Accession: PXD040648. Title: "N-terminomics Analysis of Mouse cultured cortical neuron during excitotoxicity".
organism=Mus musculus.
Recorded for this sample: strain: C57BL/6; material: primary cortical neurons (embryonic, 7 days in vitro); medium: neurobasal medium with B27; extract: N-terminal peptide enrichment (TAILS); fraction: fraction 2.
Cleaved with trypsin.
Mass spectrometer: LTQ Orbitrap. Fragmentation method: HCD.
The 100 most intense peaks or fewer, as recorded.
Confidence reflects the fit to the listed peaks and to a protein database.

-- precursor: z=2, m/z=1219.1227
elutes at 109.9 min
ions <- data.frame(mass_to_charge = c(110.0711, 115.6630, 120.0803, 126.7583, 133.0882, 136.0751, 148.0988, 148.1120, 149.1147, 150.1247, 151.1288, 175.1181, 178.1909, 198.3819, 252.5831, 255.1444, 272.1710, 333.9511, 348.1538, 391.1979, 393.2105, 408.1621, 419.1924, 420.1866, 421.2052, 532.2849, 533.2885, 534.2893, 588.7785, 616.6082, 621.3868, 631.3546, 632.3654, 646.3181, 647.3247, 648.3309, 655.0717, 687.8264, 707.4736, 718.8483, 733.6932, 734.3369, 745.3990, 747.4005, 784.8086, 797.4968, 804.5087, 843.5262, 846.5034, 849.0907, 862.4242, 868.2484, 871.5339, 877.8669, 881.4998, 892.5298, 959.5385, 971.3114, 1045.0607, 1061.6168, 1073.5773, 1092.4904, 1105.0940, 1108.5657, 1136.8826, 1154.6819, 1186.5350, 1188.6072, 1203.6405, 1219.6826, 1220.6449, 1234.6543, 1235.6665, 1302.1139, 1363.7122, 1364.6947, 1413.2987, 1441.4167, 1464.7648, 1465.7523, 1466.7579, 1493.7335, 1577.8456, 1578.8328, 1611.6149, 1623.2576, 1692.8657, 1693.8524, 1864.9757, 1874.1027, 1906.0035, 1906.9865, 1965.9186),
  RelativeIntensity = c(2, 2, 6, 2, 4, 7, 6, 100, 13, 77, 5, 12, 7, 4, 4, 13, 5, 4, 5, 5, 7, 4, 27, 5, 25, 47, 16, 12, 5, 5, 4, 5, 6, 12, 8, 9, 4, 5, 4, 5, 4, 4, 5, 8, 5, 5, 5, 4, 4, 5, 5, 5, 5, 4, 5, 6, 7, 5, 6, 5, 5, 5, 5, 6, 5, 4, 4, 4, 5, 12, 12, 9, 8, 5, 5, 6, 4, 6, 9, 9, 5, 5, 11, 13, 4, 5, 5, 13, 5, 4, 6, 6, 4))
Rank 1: (me2)-FDGALNVDLTEFQTNLVPYPR - 90%
Modifications: dimethylation on the N-terminus
Chemical formula: C112H169N27O34
Theoretical neutral mass: 2436.2325 Da
Precursor error: -0.7 ppm
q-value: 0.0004
Stretches of unproven order: F1-G3, F12-Q13, T14-L16, V17-Y19
Marked peaks:
175.12: y1+ +R
272.17: y2+ +P
631.35: y5+ +VPY
959.54: y8+ +TNL
1234.65: y10+ +FQ
1363.71: y11+ +E
1464.76: y12+ +T
1577.85: y13+ +L
1692.87: y14+ +D
1906.00: y16+ +NV
348.15: b3+ +(me2)-FDG
419.19: b4+ +A
532.28: b5+ +L
646.32: b6+ +N
745.40: b7+ +V
255.14: y2-NH3+
148.11: a1+
391.20: a4+
120.08: imm(F)
136.08: imm(Y)
149.11: a1+ M+1
533.29: b5+ M+1
534.29: b5+ M+2
647.32: b6+ M+1
1235.67: y10+ M+1